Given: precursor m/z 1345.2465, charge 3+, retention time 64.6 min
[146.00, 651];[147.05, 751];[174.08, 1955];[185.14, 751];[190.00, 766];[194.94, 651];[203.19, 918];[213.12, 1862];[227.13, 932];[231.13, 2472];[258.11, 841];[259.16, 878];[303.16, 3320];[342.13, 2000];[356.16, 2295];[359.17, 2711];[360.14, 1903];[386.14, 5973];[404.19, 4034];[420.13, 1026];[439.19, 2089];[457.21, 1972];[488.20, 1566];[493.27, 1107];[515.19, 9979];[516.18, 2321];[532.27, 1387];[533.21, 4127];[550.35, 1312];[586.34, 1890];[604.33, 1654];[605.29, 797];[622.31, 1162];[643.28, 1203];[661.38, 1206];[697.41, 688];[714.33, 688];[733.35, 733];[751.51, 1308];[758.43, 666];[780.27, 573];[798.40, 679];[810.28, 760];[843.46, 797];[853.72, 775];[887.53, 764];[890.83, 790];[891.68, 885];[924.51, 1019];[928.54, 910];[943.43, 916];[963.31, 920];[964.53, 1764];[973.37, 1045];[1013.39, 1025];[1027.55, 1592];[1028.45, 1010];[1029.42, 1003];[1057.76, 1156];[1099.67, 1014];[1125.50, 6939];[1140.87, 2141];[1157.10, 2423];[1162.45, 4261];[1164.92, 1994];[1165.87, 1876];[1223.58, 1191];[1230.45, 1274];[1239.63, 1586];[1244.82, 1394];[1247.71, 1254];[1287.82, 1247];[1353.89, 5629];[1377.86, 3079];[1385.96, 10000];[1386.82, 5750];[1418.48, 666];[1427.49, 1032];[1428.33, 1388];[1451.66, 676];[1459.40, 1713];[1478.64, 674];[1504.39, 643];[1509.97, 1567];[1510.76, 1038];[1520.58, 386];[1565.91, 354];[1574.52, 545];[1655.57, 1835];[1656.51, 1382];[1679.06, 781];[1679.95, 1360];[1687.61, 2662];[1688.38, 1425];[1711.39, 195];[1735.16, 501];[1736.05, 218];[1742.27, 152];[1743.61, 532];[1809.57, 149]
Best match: [Acetyl]-METEQPEETFPNTETNGEFGKRPAEDM[Oxidation]EEEQAFK
Match probability: 99%
Close rivals: -
Modifications: acetylation on the N-terminus and oxidation on M27 | Mass error: +0.6 ppm | Bond coverage: 20 of 33 | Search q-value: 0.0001 | Protein: Heterogeneous nuclear ribonucleoprotein K (HNRNPK, P61978) | Residues: 1-34 | Order not shown by the fragments: P11-E14, T15-N16, G17-E18, G20-K21, R22-D26, M27-E28, Q31-F33
Identified fragments: {"a1": 146.00, "y1": 147.05, "b1": 174.08, "b2": 303.16, "b3-H2O": 386.14, "b3": 404.19, "y4": 493.27, "b4-H2O": 515.19, "b4-H2O isotope": 516.18, "b4": 533.21, "y5-H2O": 604.33, "y5": 622.31, "b5-H2O": 643.28, "b5": 661.38, "y6-H2O": 733.35, "y6": 751.51, "b6": 758.43, "y13++": 798.40, "b7": 887.53, "y15++": 890.83, "y16++": 964.53, "y25+++": 973.37, "y8": 1027.55, "y8 isotope": 1028.45, "y18++": 1057.76, "y29+++ or y9-NH3": 1125.50, "y20++": 1164.92, "y32+++": 1244.82, "y33+++": 1287.82, "y24++": 1385.96, "y25++": 1459.40, "b26++": 1504.39, "y26++": 1509.97, "y27++": 1574.52, "y29++ or b14-H2O": 1687.61}

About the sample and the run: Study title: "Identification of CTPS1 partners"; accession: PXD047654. Organism of origin: Homo sapiens. The sample: strain: HEK293T; material: cells; extract: GFP-Trap immunoprecipitate, on-bead tryptic digest. The proteins had been digested by trypsin. MS instrument: Orbitrap Fusion | fragmentation: HCD. Fragment masses are of low resolution, good to about 0.5 m/z.